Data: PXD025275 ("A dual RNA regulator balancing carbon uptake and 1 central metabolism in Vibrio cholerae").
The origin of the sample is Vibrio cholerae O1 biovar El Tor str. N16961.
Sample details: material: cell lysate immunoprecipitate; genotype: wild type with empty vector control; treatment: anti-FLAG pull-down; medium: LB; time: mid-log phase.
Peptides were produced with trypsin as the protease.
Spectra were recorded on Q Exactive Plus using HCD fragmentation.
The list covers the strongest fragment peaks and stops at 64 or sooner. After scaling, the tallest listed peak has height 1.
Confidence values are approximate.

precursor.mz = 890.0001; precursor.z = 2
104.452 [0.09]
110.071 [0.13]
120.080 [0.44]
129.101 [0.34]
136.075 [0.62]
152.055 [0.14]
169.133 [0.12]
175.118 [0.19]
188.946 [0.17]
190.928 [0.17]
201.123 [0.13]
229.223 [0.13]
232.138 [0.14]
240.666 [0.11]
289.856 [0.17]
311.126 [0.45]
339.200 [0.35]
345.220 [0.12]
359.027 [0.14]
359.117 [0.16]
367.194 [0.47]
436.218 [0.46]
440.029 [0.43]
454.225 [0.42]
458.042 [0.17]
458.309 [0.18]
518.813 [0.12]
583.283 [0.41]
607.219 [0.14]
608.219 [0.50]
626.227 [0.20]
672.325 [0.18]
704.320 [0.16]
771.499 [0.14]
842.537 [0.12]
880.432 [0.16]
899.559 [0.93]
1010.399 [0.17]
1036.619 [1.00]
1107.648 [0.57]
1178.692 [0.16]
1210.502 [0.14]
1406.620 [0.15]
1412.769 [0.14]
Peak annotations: {"y1": 175.12, "y2": 232.14, "y3": 345.22, "y4": 458.31, "y7": 771.50, "y8": 842.54, "y9": 899.56, "y10": 1036.62, "y10++": 518.81, "y11": 1107.65, "y12": 1178.69, "y14": 1412.77, "b4": 367.19, "b5": 454.23, "b7": 672.33, "b9": 880.43, "b5-H2O": 436.22, "b6-H2O": 583.28, "a4": 339.20, "internal IS": 201.12, "imm(H)": 110.07, "imm(F)": 120.08}
Sequence: (-17.03)-QAAISFAAHGATVILLGR
Assignment confidence: very strong
Modified residues: cyclisation to pyroglutamate on the N-terminus
Molecular formula: C81H131N23O22
Monoisotopic mass: 1777.9839 Da
Precursor mass error: +1.0 ppm
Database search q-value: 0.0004
Protein: Oxidoreductase, short-chain dehydrogenase/reductase family (VC_1059, Q9KT46)
Position in protein: 27-44
Species: Vibrio cholerae
Stretches of unproven order: Q1-I4, T12-I14